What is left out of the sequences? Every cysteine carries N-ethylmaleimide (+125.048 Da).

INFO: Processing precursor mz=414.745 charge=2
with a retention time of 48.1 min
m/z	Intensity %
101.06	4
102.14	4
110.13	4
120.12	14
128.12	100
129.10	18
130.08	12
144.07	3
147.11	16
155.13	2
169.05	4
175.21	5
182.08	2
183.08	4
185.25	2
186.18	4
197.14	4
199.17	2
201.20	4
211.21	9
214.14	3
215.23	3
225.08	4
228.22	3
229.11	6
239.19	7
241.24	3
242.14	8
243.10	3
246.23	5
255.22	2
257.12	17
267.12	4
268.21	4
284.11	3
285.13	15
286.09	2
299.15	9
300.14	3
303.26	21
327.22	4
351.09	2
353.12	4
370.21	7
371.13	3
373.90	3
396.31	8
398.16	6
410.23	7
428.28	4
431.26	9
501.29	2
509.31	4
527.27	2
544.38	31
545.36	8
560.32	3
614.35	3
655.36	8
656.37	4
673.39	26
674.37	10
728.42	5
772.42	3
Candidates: {"[+42.0106]-LELQGVK": 0.85}
Mods: acetylation on the N-terminus; Molecular formula: C37H65N9O12; Share of listed intensity explained: 58%; Bond coverage: 6 of 6; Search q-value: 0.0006; Neutral mass: 827.475 Da; Residues the ladder does not order: none
Fragment assignments:
147.11,y1
246.23,y2
303.26,y3
431.26,y4
544.38,y5
673.39,y6
285.13,b2
398.16,b3
228.22,y2-H2O
229.11,y2-NH3
655.36,y6-H2O
267.12,b2-H2O
509.31,b4-NH3
128.12,a1
257.12,a2
370.21,a3
545.36,y5 13C
674.37,y6 13C

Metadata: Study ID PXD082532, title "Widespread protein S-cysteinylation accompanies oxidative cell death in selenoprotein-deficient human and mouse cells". The study covers Homo sapiens and Mus musculus. Recorded for this sample: extract: in-gel tryptic digest. The digest was prepared with trypsin. The instrument in this experiment was Orbitrap Fusion Lumos; ions were fragmented by HCD. Low-resolution MS/MS; allow 0.5 m/z on fragment masses.